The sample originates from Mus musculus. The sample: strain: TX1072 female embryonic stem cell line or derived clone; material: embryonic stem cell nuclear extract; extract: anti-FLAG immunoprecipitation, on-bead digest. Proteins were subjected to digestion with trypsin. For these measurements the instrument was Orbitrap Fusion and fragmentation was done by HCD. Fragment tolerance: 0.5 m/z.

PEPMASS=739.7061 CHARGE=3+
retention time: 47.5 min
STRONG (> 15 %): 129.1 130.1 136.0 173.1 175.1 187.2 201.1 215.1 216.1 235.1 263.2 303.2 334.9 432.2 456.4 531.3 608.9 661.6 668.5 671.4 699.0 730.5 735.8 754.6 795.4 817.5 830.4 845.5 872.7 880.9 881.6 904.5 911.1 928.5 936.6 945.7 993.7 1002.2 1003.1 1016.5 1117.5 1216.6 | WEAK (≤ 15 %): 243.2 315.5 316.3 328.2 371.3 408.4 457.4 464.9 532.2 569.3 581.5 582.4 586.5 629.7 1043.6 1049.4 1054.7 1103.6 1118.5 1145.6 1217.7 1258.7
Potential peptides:
1) TLLEQNMESKDLFHVEQR, 0.99
Molecular formula: C95H153N27O32S; Calculated mass: 2216.0896 Da; Mass error: +3.1 ppm; Share of listed intensity explained: 43%; Backbone bonds with an ion: 14 of 17; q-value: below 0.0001; Neutral mass: 2216.096 Da
Annotated peaks:
ion	m/z
y16^2+	1002.2
a2	187.2
y5	668.5
y15^2+	945.7
b2	215.1
y15-H2O^2+	936.6
y14^2+	880.9
b7	830.4
y2	303.2
y7	928.5
y4	531.3
y1	175.1
y3	432.2
a6	671.4
y5^2+	334.9
y8	1043.6
y7^2+	464.9
b3	328.2
y10	1258.7
y9^2+	586.5
y6^2+	408.4